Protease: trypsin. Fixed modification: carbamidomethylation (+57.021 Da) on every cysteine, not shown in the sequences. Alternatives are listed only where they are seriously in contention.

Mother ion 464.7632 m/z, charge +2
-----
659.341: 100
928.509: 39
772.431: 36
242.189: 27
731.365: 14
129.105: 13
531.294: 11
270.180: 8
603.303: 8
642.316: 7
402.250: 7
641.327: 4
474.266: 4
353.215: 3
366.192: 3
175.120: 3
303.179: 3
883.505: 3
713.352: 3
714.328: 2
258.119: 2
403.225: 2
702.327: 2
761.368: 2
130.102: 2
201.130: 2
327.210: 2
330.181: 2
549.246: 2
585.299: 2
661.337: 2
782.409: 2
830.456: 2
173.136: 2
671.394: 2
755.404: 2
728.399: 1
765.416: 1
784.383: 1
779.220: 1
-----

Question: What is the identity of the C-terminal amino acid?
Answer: Arginine, symbol R.

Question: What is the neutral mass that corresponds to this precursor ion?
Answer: Multiplying (m/z − 1.00728) by 2 gives a neutral mass of 927.512 Da.

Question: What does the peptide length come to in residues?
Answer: 8 residues.

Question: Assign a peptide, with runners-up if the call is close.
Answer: AVVQENLR
Reliability: highly likely

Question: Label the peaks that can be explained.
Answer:
175.120	y1
242.189	a3
270.180	b3
330.181	y5²⁺
402.250	y3
531.294	y4
641.327	b6
642.316	y5-NH3
659.341	y5